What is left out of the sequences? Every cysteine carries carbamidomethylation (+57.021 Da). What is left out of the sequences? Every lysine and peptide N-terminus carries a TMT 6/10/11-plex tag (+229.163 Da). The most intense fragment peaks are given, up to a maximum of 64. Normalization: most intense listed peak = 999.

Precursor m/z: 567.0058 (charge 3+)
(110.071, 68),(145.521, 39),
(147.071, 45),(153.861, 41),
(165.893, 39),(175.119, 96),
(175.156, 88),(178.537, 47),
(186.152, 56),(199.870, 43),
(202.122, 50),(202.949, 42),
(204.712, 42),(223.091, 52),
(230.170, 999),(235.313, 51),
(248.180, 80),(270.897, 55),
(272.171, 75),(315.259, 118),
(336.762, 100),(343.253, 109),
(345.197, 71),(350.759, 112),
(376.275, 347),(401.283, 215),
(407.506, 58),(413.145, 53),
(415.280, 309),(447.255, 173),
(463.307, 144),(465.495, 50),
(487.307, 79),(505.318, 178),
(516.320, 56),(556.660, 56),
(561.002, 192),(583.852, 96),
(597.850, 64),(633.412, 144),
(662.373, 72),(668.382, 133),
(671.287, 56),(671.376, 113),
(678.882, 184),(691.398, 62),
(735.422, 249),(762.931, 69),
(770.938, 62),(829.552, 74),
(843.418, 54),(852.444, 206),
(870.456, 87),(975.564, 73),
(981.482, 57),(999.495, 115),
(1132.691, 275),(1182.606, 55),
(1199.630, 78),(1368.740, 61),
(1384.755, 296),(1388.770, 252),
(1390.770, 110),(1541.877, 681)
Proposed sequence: IKEW(ox)YEK (0.90)
PTMs: oxidation on W4
Intensity explained: 43%
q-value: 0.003
Labelled peaks: 376.275 y1, 505.318 y2, 668.382 y3, 870.456 y4, 999.495 y5, 678.882 y6(2+), 343.253 b1, 350.759 b2(2+), 829.552 b3, 415.280 b3(2+), 516.320 b4(2+), 597.850 b5(2+), 662.373 b6(2+), 487.307 y2-18, 852.444 y4-18, 981.482 y5-18, 315.259 a1, 561.002 parent-18(3+), 230.170 whole tag

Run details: The biological material was derived from Mus musculus. Organ cryosections UV-crosslinked (254 nm) or not, lysed, poly(A) RNPs captured on LNA2.T beads and RNase-eluted; SP3 digestion, TMT10plex labelling, high-pH fractionation; nano-LC C18 on Orbitrap Fusion Lumos, positive DDA. The sample: strain: C57BL/6J; genotype: wild type. The protease here was trypsin. Source instrument: Orbitrap Fusion Lumos.